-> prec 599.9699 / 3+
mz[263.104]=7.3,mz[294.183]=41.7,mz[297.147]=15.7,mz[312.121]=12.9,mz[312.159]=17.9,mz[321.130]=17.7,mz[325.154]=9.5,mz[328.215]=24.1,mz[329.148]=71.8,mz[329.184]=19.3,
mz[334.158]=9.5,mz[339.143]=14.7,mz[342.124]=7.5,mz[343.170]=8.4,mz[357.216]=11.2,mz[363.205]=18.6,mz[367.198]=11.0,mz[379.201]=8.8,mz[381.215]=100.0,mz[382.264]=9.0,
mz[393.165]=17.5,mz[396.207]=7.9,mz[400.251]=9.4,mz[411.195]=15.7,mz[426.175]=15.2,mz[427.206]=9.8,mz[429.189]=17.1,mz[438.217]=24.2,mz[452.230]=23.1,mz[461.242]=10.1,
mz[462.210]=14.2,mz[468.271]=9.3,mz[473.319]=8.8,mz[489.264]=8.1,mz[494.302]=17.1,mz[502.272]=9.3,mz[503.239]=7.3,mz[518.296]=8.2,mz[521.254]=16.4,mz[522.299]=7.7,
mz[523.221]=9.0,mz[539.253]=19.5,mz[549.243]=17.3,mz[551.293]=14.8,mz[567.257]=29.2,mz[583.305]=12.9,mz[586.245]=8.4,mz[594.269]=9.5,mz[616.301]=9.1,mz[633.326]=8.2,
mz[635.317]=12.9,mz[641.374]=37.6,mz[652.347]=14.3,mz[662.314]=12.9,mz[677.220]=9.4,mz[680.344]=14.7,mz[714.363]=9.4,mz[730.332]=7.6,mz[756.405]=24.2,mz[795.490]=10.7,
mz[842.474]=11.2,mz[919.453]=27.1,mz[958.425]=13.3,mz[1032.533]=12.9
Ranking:
1. AQEVSNHIYDFISKF	0.99
Modified residues: none
Molecular formula: C83H120N20O25
Monoisotopic mass: 1796.8733 Da
Cleavages seen: 8 of 14
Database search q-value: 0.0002
Protein's organism: Hordeum vulgare
Residues the ladder does not order: A1-E3, V4-H7, K14-F15
Peak assignments: [(294.183, "y2"), (381.215, "y3"), (494.302, "y4"), (641.374, "y5"), (756.405, "y6"), (919.453, "y7"), (1032.533, "y8"), (329.148, "b3"), (363.205, "y3-H2O"), (633.326, "y10-H2O²⁺"), (312.121, "b3-NH3"), (411.195, "b4-NH3"), (321.130, "int(SNH-H2O)"), (339.143, "int(SNH)"), (452.230, "int(SNHI)"), (539.253, "int(IYDF)")]

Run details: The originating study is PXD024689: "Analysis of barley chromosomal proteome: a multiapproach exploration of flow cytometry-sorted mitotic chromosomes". Organism(s): Hordeum vulgare. Experimental condition: strain: Morex. Digested with trypsin. The measurements were made on maXis.